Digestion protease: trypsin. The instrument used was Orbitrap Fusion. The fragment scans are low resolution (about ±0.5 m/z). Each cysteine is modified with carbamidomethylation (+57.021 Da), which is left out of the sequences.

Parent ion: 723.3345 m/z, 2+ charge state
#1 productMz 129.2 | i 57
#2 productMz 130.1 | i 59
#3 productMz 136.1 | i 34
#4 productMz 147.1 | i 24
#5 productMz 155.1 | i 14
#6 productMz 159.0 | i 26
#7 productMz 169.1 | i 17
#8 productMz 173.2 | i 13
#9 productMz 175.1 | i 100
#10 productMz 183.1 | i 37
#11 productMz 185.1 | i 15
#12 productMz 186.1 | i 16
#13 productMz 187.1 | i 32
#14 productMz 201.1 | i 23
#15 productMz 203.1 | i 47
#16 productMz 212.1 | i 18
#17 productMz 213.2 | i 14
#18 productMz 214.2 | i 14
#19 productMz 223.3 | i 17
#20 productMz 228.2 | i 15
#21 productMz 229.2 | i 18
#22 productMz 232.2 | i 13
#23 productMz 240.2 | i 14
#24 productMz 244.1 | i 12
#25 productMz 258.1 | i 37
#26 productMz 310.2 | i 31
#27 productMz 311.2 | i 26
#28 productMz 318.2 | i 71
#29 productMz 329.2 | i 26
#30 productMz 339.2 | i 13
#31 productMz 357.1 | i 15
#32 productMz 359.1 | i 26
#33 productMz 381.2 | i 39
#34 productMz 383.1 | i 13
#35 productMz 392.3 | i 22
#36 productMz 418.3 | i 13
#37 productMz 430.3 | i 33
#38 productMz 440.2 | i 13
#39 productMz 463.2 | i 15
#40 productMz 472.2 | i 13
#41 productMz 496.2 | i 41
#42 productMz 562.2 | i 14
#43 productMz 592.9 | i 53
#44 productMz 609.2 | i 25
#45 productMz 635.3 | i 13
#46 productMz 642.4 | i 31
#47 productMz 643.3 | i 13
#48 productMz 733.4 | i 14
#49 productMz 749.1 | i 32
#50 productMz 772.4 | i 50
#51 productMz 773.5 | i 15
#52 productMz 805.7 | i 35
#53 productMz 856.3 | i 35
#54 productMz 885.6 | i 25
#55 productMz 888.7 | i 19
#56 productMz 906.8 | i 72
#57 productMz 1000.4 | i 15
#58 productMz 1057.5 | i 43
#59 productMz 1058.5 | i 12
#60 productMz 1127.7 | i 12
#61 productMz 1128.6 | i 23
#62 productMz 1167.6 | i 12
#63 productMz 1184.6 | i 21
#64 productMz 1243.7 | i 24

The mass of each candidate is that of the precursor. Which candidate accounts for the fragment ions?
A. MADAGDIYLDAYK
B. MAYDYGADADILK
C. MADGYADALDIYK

Option: A; peptide: MADAGDIYLDAYK. How many b and y ions match? 13 for A, 4 for B and 7 for C.

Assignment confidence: high
Peak assignments:
129.2 y1-H2O
130.1 y1-NH3
136.1 immonium Y
147.1 y1
175.1 a2
185.1 b2-H2O
203.1 b2
310.2 y2
318.2 b3
381.2 y3
496.2 y4
609.2 y5
772.4 y6
773.5 y6 M+1
885.6 y7
1000.4 y8
1057.5 y9
1058.5 y9 M+1
1128.6 y10
1243.7 y11